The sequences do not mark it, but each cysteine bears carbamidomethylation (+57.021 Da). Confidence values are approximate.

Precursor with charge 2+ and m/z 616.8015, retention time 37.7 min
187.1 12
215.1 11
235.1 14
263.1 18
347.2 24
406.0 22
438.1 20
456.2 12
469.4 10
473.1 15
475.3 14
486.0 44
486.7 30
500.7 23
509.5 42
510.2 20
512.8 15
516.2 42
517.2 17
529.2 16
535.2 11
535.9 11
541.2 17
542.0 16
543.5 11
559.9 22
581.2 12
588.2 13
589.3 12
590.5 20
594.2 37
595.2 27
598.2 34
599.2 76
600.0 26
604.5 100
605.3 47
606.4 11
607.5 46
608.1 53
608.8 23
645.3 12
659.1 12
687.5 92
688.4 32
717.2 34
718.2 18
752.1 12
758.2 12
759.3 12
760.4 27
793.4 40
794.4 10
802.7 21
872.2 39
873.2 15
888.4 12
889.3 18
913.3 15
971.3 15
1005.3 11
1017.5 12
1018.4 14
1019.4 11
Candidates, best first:
  DVEEN(deam)GLQSLK - 95%
Modified residues: deamidation on N5; Molecular formula: C51H85N13O22; Error: -3.9 ppm; Bond coverage: 5 of 10; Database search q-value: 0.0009; Order taken from the database: D1-V2, N5-L7, S9-K11
Annotated peaks: 187.1 a2, 215.1 b2, 347.2 y3, 473.1 b4, 475.3 y4, 588.2 b5 or y5, 608.1 parent-H2O^2, 645.3 b6 or y6, 758.2 b7, 760.4 y7, 889.3 y8, 1018.4 y9, 1019.4 y9 M+1

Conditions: Digestion of the proteins employed trypsin. Fragmentation type: CID. Fragments were measured at unit resolution, so match them within 0.5 m/z.